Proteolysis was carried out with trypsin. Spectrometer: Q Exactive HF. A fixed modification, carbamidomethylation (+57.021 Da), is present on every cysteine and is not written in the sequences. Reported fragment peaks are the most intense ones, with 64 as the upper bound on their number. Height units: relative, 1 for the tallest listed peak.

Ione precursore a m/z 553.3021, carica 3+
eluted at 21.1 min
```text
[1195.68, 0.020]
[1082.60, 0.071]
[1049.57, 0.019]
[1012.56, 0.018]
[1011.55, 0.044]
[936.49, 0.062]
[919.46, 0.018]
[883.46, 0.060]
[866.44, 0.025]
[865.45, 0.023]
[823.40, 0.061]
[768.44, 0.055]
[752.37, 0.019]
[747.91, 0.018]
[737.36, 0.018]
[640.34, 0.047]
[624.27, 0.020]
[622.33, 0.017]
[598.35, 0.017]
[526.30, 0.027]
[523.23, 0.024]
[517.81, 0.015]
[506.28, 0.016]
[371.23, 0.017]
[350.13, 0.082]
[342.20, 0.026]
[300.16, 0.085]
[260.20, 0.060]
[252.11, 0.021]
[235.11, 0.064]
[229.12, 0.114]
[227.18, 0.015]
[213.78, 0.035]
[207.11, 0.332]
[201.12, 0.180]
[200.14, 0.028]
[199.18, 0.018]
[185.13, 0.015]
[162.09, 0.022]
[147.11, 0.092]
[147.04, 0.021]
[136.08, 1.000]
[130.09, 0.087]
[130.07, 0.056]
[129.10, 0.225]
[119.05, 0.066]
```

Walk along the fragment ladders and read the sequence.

Given a precursor m/z of 553.3021 and a charge of 3+, the neutral mass equals 1656.884 Da.

With water plus a proton (19.018) as the starting point, the y ladder from the C-terminus reads:
y1 147.11: +128.09 = K
y2 260.20: +113.09 = L/I
y4 526.30: +266.10 = a mass that would fit E + H
y5 640.34: +114.04 = N
y6 768.44: +128.10 = K
y7 883.46: +115.02 = D
y8 1011.55: +128.09 = K
y9 1082.60: +71.05 = A
y10 1195.68: +113.08 = L/I
Subtracting the last y ion from MH+: 462.21 = residues left unassigned

b ions read from the N-terminal end; the starting point is a proton (1.007):
b2 235.11: +234.10 = a mass that would fit A + Y, or F + S, or H + P
b3 350.13: +115.02 = D

The complement of y 1195.68 lies 113.09 from b 350.13: L/I

Together the steps give <gap 234.10>DLLAKDKN<gap 266.10>LK, with each open stretch written as its mass. L stands for leucine or isoleucine, which have the same mass.

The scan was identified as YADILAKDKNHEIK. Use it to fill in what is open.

YA weighs 234.100, for the gap of 234.10.
HE weighs 266.102, for the gap of 266.10.
Peptide mass: 1656.884 Da (calculated).

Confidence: confident
Fragment assignments:
y1-H2O: 129.10
y1-NH3: 130.09
immonium Y: 136.08
y1: 147.11
internal LA: 185.13
internal IL-CO: 199.18
internal AK: 200.14
internal DI-CO: 201.12
a2: 207.11
internal IL: 227.18
internal DI: 229.12
b2: 235.11
internal NH: 252.11
y2: 260.20
internal ADI: 300.16
internal DIL: 342.20
b3: 350.13
y3-H2O: 371.23
y8^2+: 506.28
y4: 526.30
y10^2+: 598.35
y5-H2O: 622.33
y5: 640.34
y13^2+: 747.91
y6: 768.44
y7-H2O: 865.45
y7-NH3: 866.44
y7: 883.46
y8: 1011.55
y9: 1082.60
y10: 1195.68